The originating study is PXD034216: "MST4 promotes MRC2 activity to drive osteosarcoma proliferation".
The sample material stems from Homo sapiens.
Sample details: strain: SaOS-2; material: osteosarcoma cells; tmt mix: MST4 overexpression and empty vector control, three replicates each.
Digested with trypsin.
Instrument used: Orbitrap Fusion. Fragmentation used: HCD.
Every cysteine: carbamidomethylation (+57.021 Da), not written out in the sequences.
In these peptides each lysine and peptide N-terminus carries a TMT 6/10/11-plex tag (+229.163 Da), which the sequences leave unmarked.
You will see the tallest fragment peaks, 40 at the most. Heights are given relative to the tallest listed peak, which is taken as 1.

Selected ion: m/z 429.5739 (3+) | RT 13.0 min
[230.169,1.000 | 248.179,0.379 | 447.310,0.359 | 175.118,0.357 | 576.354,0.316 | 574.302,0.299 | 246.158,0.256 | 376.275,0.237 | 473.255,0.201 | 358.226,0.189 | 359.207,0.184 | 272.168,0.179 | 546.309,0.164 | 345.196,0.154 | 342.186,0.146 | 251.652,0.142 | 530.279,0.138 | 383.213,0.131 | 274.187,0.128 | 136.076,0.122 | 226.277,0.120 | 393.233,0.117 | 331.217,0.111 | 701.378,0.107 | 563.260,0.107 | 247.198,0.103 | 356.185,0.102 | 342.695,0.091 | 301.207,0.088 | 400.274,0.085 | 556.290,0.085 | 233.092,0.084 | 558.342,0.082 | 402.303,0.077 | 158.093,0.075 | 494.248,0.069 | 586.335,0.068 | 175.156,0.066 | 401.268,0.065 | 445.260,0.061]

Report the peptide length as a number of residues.
7 residues in total.

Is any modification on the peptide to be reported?
Nope.

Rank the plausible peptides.
DQTHEAK, 99%

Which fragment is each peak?
m/z 230.169: intact tag
m/z 447.310: y2
m/z 576.354: y3
m/z 574.302: b3
m/z 376.275: y1
m/z 473.255: b2
m/z 546.309: a3
m/z 345.196: b1
m/z 356.185: b4(2+)
m/z 556.290: b3-H2O
m/z 558.342: y3-H2O
m/z 445.260: a2

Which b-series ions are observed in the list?
b1, b2, b3 and b4.

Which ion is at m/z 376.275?
m/z 376.275: y1, the last residue (K), charge 1+.

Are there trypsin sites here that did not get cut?
None were missed.